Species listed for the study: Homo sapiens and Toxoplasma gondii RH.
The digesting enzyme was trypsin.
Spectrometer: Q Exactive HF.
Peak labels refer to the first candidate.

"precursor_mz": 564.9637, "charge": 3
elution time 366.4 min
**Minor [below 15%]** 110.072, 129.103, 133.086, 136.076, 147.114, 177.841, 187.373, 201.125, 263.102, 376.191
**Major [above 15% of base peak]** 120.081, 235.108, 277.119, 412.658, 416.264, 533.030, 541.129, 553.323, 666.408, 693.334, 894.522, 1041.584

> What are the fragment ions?
  110.072 imm(H)
  120.081 imm(F)
  235.108 a2
  263.102 b2
  277.119 internal FE
  376.191 internal IFD
  416.264 y3
  553.323 y4
  666.408 y5
  894.522 y7
  1041.584 y8

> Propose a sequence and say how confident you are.
DFFEIFDLLHIQR
Posterior probability: 99%

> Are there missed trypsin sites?
None present.